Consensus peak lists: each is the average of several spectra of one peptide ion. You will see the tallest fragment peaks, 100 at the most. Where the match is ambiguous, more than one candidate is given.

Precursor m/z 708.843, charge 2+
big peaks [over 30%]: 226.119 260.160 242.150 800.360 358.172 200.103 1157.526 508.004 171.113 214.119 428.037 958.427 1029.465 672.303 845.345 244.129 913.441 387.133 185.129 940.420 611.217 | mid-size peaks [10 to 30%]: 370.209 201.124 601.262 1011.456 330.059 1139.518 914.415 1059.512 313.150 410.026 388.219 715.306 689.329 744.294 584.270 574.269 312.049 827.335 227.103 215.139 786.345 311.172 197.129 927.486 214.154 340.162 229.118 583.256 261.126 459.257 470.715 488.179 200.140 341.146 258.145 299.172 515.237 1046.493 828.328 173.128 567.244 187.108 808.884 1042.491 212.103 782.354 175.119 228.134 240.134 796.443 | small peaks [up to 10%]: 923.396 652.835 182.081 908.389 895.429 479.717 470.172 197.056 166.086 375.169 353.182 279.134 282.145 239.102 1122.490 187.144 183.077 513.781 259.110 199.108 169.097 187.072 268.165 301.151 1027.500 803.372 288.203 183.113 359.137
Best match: GSVNPEC(+57.02)TLAQLGA, secure, 99%
Monoisotopic mass: 1415.6715 Da; Protein match: Isocitrate lyase (aceA, P0A9G6); Position in protein: 37-50; Taxon: Escherichia coli
Peak annotations: 226.119 = b3-H2O, 260.160 = y3, 242.150 = y3-H2O, 358.172 = b4, 1157.526 = b11, 958.427 = b9, 1029.465 = b10, 672.303 = internal-PEC(+57.02)TLA, 845.345 = b8, 244.129 = b3, 387.133 = internal-PEC(+57.02), 940.420 = b9-H2O, 370.209 = y4-H2O, 601.262 = internal-PEC(+57.02)TL, 1011.456 = b10-H2O, 1139.518 = b11-H2O, 1059.512 = y10, 388.219 = y4, 744.294 = b7, 584.270 = b6, 827.335 = b8-H2O, 311.172 = internal-VNP, 340.162 = b4-H2O, 459.257 = y5, 488.179 = internal-PEC(+57.02)T, 341.146 = b4-NH3, 299.172 = internal-QLG, 828.328 = b8-H2O 13C, 567.244 = b6-NH3, 1042.491 = y10-NH3, 375.169 = internal-C(+57.02)TL, 301.151 = internal-SVN

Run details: The biological source of the sample is Escherichia coli. The experiment used HCD for fragmentation.